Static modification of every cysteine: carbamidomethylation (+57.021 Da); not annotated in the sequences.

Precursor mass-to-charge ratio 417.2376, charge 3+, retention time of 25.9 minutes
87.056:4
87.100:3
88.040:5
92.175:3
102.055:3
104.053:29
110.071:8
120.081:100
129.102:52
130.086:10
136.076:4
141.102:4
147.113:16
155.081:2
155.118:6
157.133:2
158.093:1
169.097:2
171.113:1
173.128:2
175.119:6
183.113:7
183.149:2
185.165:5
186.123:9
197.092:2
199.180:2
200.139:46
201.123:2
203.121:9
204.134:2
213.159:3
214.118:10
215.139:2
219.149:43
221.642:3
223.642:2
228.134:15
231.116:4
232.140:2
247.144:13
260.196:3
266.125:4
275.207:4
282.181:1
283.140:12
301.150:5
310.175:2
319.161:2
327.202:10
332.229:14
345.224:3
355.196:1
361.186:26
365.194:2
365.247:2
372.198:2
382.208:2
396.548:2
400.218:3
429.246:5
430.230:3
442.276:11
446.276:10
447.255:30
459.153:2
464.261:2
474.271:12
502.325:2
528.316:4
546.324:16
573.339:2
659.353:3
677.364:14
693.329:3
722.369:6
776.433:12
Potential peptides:
1. FVNIVMVDGKK (near certain, 99%)
Formula: C57H96N14O15S
Backbone bonds with an ion: 9 of 10
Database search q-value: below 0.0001
Protein's organism: Aliivibrio salmonicida
Observed mass: 1248.691 Da
Order taken from the database: F1-V2
Peaks accounted for: 87.056 [N immonium]; 88.040 [D immonium]; 104.053 [M immonium]; 120.081 [F immonium]; 129.102 [y1-H2O]; 130.086 [y1-NH3]; 147.113 [y1]; 185.165 [internal-IV-CO]; 186.123 [internal-GK]; 200.139 [internal-NI-CO]; 203.121 [internal-VM-CO]; 213.159 [internal-IV]; 214.118 [internal-VN]; 219.149 [a2]; 228.134 [internal-NI]; 231.116 [internal-VM]; 247.144 [b2]; 275.207 [y2]; 301.150 [internal-DGK]; 327.202 [internal-VNI]; 332.229 [y3]; 361.186 [b3]; 400.218 [internal-VDGK]; 429.246 [y4-H2O]; 430.230 [y4-NH3]; 446.276 [a4]; 447.255 [y4]; 474.271 [b4]; 528.316 [y5-H2O]; 546.324 [y5]; 573.339 [b5]; 659.353 [y6-H2O]; 677.364 [y6]; 776.433 [y7]

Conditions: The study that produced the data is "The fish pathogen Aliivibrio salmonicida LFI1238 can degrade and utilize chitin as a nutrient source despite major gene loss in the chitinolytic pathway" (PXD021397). Sample source (organism): Aliivibrio salmonicida LFI1238. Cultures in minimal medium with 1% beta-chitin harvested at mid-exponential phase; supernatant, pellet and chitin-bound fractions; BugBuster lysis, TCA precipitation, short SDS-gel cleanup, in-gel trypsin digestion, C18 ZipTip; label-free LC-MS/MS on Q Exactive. Recorded for this sample: strain: LFI1238; medium: minimal medium with 1% beta-chitin as sole carbon source; time: mid-exponential phase. Peptides were produced with trypsin as the protease. Fragmentation: HCD; instrument: Q Exactive.